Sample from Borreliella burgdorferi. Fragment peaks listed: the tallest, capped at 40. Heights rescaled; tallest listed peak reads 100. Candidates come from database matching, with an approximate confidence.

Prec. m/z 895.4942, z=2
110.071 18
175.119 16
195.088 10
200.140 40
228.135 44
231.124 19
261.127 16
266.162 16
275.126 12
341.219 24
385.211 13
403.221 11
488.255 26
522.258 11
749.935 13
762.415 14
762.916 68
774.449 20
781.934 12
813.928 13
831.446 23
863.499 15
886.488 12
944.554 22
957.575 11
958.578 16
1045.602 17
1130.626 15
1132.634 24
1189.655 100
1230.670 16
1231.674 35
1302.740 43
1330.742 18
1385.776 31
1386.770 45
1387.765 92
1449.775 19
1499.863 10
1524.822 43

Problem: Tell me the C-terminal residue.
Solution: Residue: arginine (R).

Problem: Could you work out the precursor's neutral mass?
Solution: From (m/z − 1.00728) × 2 we get 1788.974 Da.

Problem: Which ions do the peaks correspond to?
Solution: 175.119 y1, 774.449 y7, 944.554 y9, 1045.602 y10, 1132.634 y11, 1189.655 y12, 1449.775 y14, 781.934 y15^2, 228.135 b2, 341.219 b3, 488.255 b4, 1385.776 y14-64, 749.935 y15-64^2, 200.140 a2, 863.499 p-64^2, 886.488 p-18^2, 261.127 internal-IM(+15.99), 1386.770 y14-64 isotope

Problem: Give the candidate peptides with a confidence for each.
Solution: NIIM(+15.99)IGSTGIGKTEIAR
Confidence: 99%

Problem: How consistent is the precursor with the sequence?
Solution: Calculated m/z: 895.4957; error: -1.6 ppm.

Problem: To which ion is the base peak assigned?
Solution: m/z: 1189.655 | Ion: y12 | Description: the last 12 residues (GSTGIGKTEIAR), charge 1+